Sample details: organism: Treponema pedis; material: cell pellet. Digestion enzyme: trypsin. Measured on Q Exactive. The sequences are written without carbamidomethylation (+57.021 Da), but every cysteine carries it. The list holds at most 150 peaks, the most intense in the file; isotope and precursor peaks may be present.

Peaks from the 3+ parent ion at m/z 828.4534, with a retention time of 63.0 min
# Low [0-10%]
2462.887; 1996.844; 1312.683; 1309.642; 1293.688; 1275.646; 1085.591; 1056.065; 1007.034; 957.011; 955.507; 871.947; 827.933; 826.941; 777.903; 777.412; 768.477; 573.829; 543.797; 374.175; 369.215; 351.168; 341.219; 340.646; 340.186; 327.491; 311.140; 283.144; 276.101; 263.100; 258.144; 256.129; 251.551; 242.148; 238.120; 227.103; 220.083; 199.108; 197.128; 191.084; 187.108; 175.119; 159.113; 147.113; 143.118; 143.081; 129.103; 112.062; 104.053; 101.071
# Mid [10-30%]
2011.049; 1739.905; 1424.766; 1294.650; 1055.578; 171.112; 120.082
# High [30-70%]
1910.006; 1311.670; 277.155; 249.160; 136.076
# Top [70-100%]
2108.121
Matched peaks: y(19) (2108.121); a(2) (249.160); Imm-Y (136.076); y(11) (1311.670); y(17) (1910.006); b(2) (277.155); y(15) (1739.905); y(18) (2011.049); y(11)-NH3 (1294.650); y(12) (1424.766); int(GL) (171.112); int(PTG) (256.129); int(PE) (227.103); y(9) (1085.591); int(PT) (199.108); int(PTG-H2O) (238.120); int(LQV) (341.219); y(11) 13C (1312.683); y(13)++ (777.412); int(GL-CO) (143.118); int(PTGL) (369.215); y(11)-H2O (1293.688); int(SV) (187.108); int(MEL) (374.175); y(6) (768.477); y(1) (175.119); Imm-Q (101.071); Imm-M (104.053); int(GLS) (258.144); int(VP) (197.128); int(LQ) (242.148); int(ELP) (340.186); int(SV-CO) (159.113); y(17)++ (955.507)
Top hit: YLVPTGLSVELPEGMELQVRPR
Assignment confidence: 99%
Other possibilities: n/a
Modified residues: none
Chemical formula: C111H183N29O33S
Monoisotopic mass: 2482.3254 Da
Mass error: +5.2 ppm
Matched intensity: 81%
Bonds covered: 11 of 21
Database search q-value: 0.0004
Order taken from the database: Y1-L2, G6-L7, S8-V9, P12-E13, G14-E16, L17-P21